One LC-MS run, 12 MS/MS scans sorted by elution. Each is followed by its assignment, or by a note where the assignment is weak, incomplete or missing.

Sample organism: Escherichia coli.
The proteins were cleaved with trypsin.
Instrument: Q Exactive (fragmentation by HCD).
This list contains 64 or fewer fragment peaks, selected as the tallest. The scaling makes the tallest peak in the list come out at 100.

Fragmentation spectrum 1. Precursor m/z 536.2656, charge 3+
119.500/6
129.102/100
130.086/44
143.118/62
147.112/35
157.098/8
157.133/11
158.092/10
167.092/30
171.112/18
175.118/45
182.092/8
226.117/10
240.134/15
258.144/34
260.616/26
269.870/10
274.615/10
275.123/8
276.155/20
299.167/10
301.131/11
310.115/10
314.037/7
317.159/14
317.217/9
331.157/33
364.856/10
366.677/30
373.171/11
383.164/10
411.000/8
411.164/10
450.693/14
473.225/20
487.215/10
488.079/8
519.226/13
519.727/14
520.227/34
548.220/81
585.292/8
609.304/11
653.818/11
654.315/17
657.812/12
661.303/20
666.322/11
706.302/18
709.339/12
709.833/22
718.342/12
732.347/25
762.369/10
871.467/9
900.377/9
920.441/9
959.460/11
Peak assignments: [(147.11, "y1 +K"), (276.16, "y2 +E"), (520.23, "y4 +ED"), (260.62, "y4^2+"), (762.37, "y6 +NK"), (310.12, "b2 +[Carbamidomethyl]-DH"), (411.16, "b3 +T"), (548.22, "b4 +H"), (274.62, "b4^2+"), (661.30, "b5 +L"), (331.16, "b5^2+"), (732.35, "b6 +A"), (366.68, "b6^2+"), (959.46, "b8 +LN"), (666.32, "b11^2+ +KED"), (129.10, "y1-18"), (130.09, "y1-17"), (258.14, "y2-18"), (373.17, "y3-18"), (657.81, "b11-17^2+"), (383.16, "a3"), (487.22, "int(NKED)")]
Matches:
  [Carbamidomethyl]-DHTHLALNKEDEK: 0.40
  DH[Carbamidomethyl]THLALNKEDEK: 0.30
Localization is not certain.

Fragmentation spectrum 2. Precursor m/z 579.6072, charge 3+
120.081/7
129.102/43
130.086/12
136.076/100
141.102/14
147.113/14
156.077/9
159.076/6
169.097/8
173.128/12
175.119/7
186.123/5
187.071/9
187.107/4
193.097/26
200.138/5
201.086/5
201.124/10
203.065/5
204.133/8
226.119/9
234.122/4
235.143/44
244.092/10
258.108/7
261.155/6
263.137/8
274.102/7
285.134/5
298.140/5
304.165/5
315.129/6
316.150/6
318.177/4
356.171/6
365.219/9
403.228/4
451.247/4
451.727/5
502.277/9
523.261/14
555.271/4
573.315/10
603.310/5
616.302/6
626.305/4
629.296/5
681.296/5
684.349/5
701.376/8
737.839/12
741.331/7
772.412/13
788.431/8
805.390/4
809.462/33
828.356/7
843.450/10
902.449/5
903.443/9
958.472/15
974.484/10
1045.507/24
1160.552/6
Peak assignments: [(147.11, "y1 +K"), (261.16, "y2 +N"), (403.23, "y4 +AA"), (603.31, "y6 +AE"), (788.43, "y7 +K[Carbamidomethyl]"), (903.44, "y8 +D"), (974.48, "y9 +A"), (1045.51, "y10 +A"), (523.26, "y10^2+"), (1160.55, "y11 +D"), (616.30, "y12^2+ +A"), (737.84, "y15^2+ +GGE"), (263.14, "b2 +VY"), (129.10, "y1-18"), (130.09, "y1-17"), (235.14, "a2"), (159.08, "int(GE-28)"), (187.07, "int(GE)"), (201.09, "int(EA)"), (244.09, "int(GGE)"), (258.11, "int(GEA)"), (315.13, "int(GGEA)"), (136.08, "imm Y")]
Matches:
  VYGGEADAADK[Carbamidomethyl]AEAANK: 0.70

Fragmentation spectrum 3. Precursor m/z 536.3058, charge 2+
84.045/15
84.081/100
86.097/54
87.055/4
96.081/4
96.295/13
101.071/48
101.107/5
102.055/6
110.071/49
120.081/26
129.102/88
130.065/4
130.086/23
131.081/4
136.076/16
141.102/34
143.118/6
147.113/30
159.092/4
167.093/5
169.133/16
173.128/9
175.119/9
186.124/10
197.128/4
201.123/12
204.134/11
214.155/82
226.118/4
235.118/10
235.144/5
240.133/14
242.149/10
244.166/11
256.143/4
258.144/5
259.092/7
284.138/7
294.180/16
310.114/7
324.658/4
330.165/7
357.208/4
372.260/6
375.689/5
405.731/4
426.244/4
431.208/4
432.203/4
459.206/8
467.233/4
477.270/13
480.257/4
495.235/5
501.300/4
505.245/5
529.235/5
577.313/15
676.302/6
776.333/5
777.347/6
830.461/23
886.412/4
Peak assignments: [(147.11, "y1 +K"), (244.17, "y2 +P"), (372.26, "y3 +K"), (501.30, "y4 +E"), (830.46, "y7 +SLE"), (242.15, "b2 +[Carbamidomethyl]-AI"), (129.10, "y1-18"), (130.09, "y1-17"), (101.07, "a1"), (214.16, "a2"), (330.17, "int(SLE)"), (459.21, "int(SLEE)"), (84.05, "imm E-18"), (84.08, "imm K-17"), (86.10, "imm L/I"), (101.11, "imm K"), (102.06, "imm E")]
Matches:
  [Carbamidomethyl]-AISLEEKPK: 0.45

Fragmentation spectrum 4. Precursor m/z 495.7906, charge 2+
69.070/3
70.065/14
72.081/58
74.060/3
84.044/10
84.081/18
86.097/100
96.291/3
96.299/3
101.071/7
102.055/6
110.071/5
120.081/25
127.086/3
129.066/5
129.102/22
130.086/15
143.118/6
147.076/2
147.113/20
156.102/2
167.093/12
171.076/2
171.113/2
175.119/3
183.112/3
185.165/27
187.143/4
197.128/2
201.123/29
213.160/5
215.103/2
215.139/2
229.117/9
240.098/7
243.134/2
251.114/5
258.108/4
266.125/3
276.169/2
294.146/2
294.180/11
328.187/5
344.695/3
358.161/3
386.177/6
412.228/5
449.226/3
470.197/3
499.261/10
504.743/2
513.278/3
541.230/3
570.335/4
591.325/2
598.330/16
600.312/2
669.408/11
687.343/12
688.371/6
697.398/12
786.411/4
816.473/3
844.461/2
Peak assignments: [(147.11, "y1 +K"), (294.18, "y2 +F"), (386.18, "b3 +[Carbamidomethyl]-RGD"), (499.26, "b4 +I"), (598.33, "b5 +V"), (697.40, "b6 +V"), (844.46, "b7 +F"), (129.10, "y1-18"), (130.09, "y1-17"), (276.17, "y2-18"), (570.34, "a5"), (669.41, "a6"), (816.47, "a7"), (185.17, "int(IV-28)"), (201.12, "int(DI-28)"), (213.16, "int(IV)"), (229.12, "int(DI)"), (328.19, "int(DIV)"), (72.08, "imm V"), (84.08, "imm K-17"), (86.10, "imm L/I"), (120.08, "imm F")]
Matches:
  [Carbamidomethyl]-RGDIVVFK: 0.45
  RGD[Carbamidomethyl]IVVFK: 0.10
Localization is not certain.

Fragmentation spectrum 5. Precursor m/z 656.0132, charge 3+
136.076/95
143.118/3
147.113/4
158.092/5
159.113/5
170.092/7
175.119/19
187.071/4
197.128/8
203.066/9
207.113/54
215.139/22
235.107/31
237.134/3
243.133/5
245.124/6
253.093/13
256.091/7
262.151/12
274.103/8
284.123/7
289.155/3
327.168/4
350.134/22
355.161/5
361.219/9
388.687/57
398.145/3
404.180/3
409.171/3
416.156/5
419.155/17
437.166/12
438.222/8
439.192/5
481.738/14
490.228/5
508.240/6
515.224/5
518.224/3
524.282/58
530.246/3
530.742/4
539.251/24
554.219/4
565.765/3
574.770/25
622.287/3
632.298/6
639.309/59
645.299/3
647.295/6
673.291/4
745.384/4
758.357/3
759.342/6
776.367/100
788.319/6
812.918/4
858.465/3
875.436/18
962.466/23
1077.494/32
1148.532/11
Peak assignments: [(147.11, "y1 +K"), (632.30, "y6"), (745.38, "y7 +I"), (858.47, "y8 +I"), (812.92, "y14^2+"), (243.13, "b2 +EI"), (215.14, "a2")]
Matches:
  EIVSELDKH[Carbamidomethyl]IIGQDNAK: 0.25
  EIVSELDK[Carbamidomethyl]HIIGQDNAK: 0.05
Localization is not certain.

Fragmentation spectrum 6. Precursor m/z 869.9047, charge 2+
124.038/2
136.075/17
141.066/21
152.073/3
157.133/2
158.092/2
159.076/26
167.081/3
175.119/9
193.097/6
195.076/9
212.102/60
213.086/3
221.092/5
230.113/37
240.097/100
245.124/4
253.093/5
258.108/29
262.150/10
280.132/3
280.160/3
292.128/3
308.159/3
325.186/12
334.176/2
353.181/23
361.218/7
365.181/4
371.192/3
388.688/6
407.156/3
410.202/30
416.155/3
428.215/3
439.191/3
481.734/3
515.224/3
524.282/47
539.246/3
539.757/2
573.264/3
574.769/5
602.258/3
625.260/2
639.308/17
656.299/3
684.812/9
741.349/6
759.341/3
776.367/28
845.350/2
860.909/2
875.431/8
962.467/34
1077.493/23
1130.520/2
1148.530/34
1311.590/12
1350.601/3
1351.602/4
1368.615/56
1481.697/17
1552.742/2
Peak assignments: [(175.12, "y1 +R"), (262.15, "y2 +S"), (361.22, "y3 +V"), (524.28, "y4 +Y"), (639.31, "y5 +D"), (776.37, "y6 +H"), (875.43, "y7 +V"), (962.47, "y8 +S"), (481.73, "y8^2+"), (1077.49, "y9 +D"), (539.25, "y9^2+"), (1148.53, "y10 +A"), (574.77, "y10^2+"), (1311.59, "y11 +Y"), (656.30, "y11^2+"), (1368.62, "y12 +G"), (684.81, "y12^2+"), (1481.70, "y13 +I"), (741.35, "y13^2+"), (1552.74, "y14 +A"), (258.11, "b2 +E[Carbamidomethyl]A"), (371.19, "b3 +I"), (428.22, "b4 +G"), (158.09, "y1-17"), (245.12, "y2-17"), (1130.52, "y10-18"), (1350.60, "y12-18"), (240.10, "b2-18"), (353.18, "b3-18"), (410.20, "b4-18"), (573.26, "b5-18"), (159.08, "a1"), (230.11, "a2"), (193.10, "int(GY-28)"), (221.09, "int(GY)"), (253.09, "int(HD)"), (292.13, "int(GYA)"), (334.18, "int(IGY)"), (407.16, "int(GYAD)"), (416.16, "int(HDY)"), (439.19, "int(DSVH)"), (515.22, "int(VHDY)"), (136.08, "imm Y"), (1351.60, "y12-18 isotope")]
Matches:
  E[Carbamidomethyl]AIGYADSVHDYVSR: 0.40
  [Carbamidomethyl]-EAIGYADSVHDYVSR: 0.35
Localization is not certain.

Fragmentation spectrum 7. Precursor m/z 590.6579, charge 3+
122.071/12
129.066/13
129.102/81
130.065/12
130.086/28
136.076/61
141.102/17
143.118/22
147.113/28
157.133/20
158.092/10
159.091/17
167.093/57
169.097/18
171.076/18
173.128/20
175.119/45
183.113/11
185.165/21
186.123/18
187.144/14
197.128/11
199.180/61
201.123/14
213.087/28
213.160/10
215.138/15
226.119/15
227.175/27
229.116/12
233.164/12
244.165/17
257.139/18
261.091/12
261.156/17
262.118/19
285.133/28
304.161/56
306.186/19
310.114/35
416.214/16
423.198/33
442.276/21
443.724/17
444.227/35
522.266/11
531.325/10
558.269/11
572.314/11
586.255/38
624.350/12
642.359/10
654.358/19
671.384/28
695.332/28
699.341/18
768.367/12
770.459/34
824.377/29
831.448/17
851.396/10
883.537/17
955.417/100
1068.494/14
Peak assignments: [(147.11, "y1 +K"), (416.21, "y4 +PGD"), (572.31, "y5 +R"), (671.38, "y6 +V"), (770.46, "y7 +V"), (883.54, "y8 +L"), (442.28, "y8^2+"), (310.11, "b2 +[Carbamidomethyl]-HD"), (423.20, "b3 +L"), (586.26, "b4 +Y"), (699.34, "b5 +L"), (129.10, "y1-18"), (130.09, "y1-17"), (654.36, "y6-17"), (768.37, "b6-18"), (167.09, "a1"), (558.27, "a4"), (136.08, "imm Y")]
Matches:
  [Carbamidomethyl]-HDLYLSTLVVRPGDK: 0.55
  H[Carbamidomethyl]DLYLSTLVVRPGDK: 0.15
Localization is not certain.

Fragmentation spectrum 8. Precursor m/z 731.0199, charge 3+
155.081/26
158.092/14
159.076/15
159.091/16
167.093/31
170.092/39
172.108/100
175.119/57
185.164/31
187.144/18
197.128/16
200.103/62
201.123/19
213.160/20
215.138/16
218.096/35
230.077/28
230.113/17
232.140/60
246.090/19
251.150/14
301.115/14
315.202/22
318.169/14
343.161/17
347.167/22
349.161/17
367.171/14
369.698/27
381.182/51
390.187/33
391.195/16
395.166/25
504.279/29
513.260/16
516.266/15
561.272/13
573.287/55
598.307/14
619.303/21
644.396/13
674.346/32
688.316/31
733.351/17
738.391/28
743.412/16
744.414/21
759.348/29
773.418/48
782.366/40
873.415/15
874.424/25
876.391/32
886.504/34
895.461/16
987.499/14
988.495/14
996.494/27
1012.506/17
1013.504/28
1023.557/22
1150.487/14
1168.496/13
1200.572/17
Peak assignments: [(175.12, "y1 +R"), (232.14, "y2 +G"), (347.17, "y3 +N[Deamidated]"), (561.27, "y5 +VD"), (674.35, "y6 +I"), (773.42, "y7 +V"), (886.50, "y8 +L"), (1023.56, "y9 +H"), (395.17, "b4"), (1168.50, "b11"), (759.35, "b14^2+ +HLV"), (158.09, "y1-17"), (1150.49, "b11-18"), (230.11, "a3"), (367.17, "a4")]
Matches:
  EAGHVDGPEEFHLVIVDN[Deamidated]GR: 0.90
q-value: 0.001
From protein: Uncharacterized electron transport protein YkgF (ykgF, P77536)

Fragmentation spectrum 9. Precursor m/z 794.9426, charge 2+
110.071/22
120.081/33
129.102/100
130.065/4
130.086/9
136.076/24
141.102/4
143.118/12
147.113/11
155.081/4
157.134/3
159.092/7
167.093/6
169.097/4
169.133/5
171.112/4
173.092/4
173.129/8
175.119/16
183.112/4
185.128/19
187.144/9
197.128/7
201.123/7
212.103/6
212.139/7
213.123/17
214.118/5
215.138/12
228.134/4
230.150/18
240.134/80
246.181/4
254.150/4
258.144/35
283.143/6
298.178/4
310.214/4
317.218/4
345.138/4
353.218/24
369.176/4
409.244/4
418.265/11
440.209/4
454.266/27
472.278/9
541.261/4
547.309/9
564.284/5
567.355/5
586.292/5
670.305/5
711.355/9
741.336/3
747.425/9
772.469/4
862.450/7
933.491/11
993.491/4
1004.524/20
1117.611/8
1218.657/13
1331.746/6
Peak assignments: [(147.11, "y1 +K"), (246.18, "y2 +V"), (317.22, "y3 +A"), (418.27, "y4 +T"), (547.31, "y5 +E"), (747.43, "y7 +SI"), (862.45, "y8 +D"), (933.49, "y9 +A"), (1004.52, "y10 +A"), (1117.61, "y11 +I"), (1218.66, "y12 +T"), (1331.75, "y13 +I"), (258.14, "b2 +[Carbamidomethyl]-VT"), (472.28, "b4 +IT"), (130.09, "y1-17"), (240.13, "b2-18"), (353.22, "b3-18"), (454.27, "b4-18"), (567.36, "b5-18"), (129.10, "a1"), (230.15, "a2"), (143.12, "int(AV-28)"), (155.08, "int(TA-18)"), (157.13, "int(IA-28)"), (171.11, "int(AV)"), (173.09, "int(TA)"), (173.13, "int(SI-28)"), (183.11, "int(SI-18)"), (185.13, "int(IA)"), (187.14, "int(TI-28)"), (197.13, "int(TI-18)"), (201.12, "int(SI)"), (215.14, "int(TI)"), (345.14, "int(AADS)")]
Matches:
  [Carbamidomethyl]-VTITIAADSIETAVK: 0.70

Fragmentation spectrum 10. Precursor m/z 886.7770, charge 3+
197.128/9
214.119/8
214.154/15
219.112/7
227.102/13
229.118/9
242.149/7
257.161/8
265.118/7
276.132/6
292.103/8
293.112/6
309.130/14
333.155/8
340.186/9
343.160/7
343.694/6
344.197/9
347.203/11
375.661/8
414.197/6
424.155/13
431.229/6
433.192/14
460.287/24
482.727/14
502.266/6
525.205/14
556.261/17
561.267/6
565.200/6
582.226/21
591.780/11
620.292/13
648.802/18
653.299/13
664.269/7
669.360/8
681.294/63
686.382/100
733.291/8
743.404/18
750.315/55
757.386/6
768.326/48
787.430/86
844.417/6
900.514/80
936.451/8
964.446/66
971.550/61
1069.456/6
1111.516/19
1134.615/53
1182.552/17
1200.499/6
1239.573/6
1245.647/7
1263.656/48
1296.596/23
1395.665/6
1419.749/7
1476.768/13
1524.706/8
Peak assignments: [(347.20, "y3 +ATR"), (460.29, "y4 +I"), (686.38, "y6 +PE"), (343.69, "y6^2+"), (787.43, "y7 +T"), (900.51, "y8 +I"), (971.55, "y9 +A"), (1134.62, "y10 +Y"), (1263.66, "y11 +E"), (1419.75, "y13 +GV"), (1476.77, "y14 +G"), (309.13, "b2 +NH[Carbamidomethyl]"), (424.16, "b3 +D"), (525.21, "b4 +T"), (582.23, "b5 +G"), (681.29, "b6 +V"), (768.33, "b7 +S"), (433.19, "b8^2+ +P"), (964.45, "b9 +V"), (482.73, "b9^2+"), (1111.52, "b10 +F"), (556.26, "b10^2+"), (1182.55, "b11 +A"), (591.78, "b11^2+"), (1239.57, "b12 +G"), (620.29, "b12^2+"), (1296.60, "b13 +G"), (648.80, "b13^2+"), (1395.67, "b14 +V"), (1524.71, "b15 +E"), (936.45, "b18^2+ +YAI"), (669.36, "y6-17"), (1245.65, "y11-18"), (292.10, "b2-17"), (565.20, "b5-17"), (664.27, "b6-17"), (750.32, "b7-18"), (375.66, "b7-18^2+"), (653.30, "a6"), (197.13, "int(PV)"), (214.12, "int(GGV)"), (219.11, "int(FA)"), (227.10, "int(PE)"), (229.12, "int(VE)"), (265.12, "int(EY-28)"), (276.13, "int(FAG)"), (293.11, "int(EY)"), (333.16, "int(FAGG)"), (340.19, "int(PEI)"), (343.16, "int(GGVE)"), (344.20, "int(PVF)"), (431.23, "int(SPVF)")]
Matches:
  NH[Carbamidomethyl]DTGVSPVFAGGVEYAITPEIATR: 0.40
  [Carbamidomethyl]-NHDTGVSPVFAGGVEYAITPEIATR: 0.30
Localization is not certain.

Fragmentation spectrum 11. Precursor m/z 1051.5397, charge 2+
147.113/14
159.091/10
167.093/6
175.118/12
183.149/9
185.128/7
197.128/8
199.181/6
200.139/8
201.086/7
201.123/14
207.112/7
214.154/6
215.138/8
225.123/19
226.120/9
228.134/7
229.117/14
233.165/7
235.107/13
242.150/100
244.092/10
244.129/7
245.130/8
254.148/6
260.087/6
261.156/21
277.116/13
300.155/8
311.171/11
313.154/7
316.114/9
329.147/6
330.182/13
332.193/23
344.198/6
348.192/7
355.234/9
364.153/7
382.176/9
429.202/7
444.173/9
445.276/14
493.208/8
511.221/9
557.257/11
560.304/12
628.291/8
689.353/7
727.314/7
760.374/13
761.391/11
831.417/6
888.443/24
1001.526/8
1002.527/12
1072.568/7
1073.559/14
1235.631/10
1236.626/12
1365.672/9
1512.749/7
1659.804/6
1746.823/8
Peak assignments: [(147.11, "y1 +K"), (261.16, "y2 +N"), (332.19, "y3 +A"), (445.28, "y4 +I"), (560.30, "y5 +D"), (689.35, "y6 +E"), (760.37, "y7 +A"), (831.42, "y8 +A"), (888.44, "y9 +G"), (1001.53, "y10 +L"), (1072.57, "y11 +A"), (1235.63, "y12 +Y"), (242.15, "b2 +LQ"), (355.23, "b3 +I"), (244.13, "y2-17"), (225.12, "b2-17"), (214.15, "a2"), (185.13, "int(AL)"), (201.09, "int(AE)"), (201.12, "int(IS)"), (207.11, "int(SF-28)"), (229.12, "int(DI)"), (235.11, "int(SF)"), (277.12, "int(FE)"), (300.16, "int(DIA)"), (316.11, "int(AED)"), (329.15, "int(GAAE)"), (330.18, "int(ISF-18)"), (348.19, "int(ISF)"), (364.15, "int(EYA)"), (382.18, "int(SFF)"), (511.22, "int(SFFE)"), (1002.53, "y10 isotope"), (1236.63, "y12 isotope")]
Matches:
  LQISFFEYALGAAEDIANK picked at isotope +2: 0.99
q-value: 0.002
From protein: Inducible lysine decarboxylase (cadA, P0A9H4)

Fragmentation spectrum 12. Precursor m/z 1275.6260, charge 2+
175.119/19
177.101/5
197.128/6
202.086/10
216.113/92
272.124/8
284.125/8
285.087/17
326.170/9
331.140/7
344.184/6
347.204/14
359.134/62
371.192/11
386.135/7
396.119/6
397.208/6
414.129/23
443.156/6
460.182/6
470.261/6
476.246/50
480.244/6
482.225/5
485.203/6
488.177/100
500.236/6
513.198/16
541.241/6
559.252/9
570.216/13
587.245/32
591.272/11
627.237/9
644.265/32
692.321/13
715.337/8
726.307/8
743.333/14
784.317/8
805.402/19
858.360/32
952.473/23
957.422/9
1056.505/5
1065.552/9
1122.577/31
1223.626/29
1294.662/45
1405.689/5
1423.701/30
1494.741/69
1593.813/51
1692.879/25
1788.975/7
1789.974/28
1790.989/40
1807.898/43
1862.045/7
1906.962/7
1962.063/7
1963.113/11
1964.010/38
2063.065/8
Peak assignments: [(175.12, "y1 +R"), (347.20, "y3 +TA"), (476.25, "y4 +E"), (591.27, "y5 +D"), (692.32, "y6 +T"), (805.40, "y7 +L"), (952.47, "y8 +F"), (1065.55, "y9 +L"), (1122.58, "y10 +G"), (1223.63, "y11 +T"), (1294.66, "y12 +A"), (1423.70, "y13 +E"), (1494.74, "y14 +A"), (1593.81, "y15 +V"), (1692.88, "y16 +V"), (1807.90, "y17 +D"), (1906.96, "y18 +V"), (1964.01, "y19 +G"), (2063.07, "y20 +V"), (359.13, "b2 +[Carbamidomethyl]-WD"), (488.18, "b3 +E"), (587.25, "b4 +V"), (644.27, "b5 +G"), (743.33, "b6 +V"), (858.36, "b7 +D"), (957.42, "b8 +V"), (1056.51, "b9 +V"), (1405.69, "y13-18"), (216.11, "a1"), (331.14, "a2"), (460.18, "a3"), (559.25, "a4"), (715.34, "a6"), (272.12, "int(GVD)"), (371.19, "int(VGVD)")]
Matches:
  [Carbamidomethyl]-WDEVGVDVVAEATGLFLTDETAR: 0.65